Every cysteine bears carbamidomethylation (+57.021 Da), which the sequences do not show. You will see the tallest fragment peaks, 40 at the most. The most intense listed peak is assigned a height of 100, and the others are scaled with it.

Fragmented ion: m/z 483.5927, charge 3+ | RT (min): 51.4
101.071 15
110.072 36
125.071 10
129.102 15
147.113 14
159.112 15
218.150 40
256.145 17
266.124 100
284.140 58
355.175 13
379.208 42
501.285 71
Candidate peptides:
#1 AGHIPSAQSVPWAK [fairly confident, 90%]
PTMs: none | Calculated monoisotopic mass: 1447.7572 Da | Precursor error: -0.6 ppm | Matched intensity: 94% | Backbone bonds with an ion: 5 of 13 | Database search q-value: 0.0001 | Neutral mass: 1447.756 Da
Fragment annotation: a2+ at 101.071; immonium H at 110.072; y1-H2O+ at 129.102; y1+ at 147.113; y2+ at 218.150; internal PW-CO at 256.145; b3+ at 266.124; internal PW at 284.140; internal PWA at 355.175; b4+ at 379.208; y4+ at 501.285

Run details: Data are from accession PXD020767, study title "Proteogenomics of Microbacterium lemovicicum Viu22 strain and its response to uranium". Sample from Microbacterium sp. LEw-1055. The sample: strain: Viu22. Enzyme: trypsin. Spectrometer: Q Exactive HF.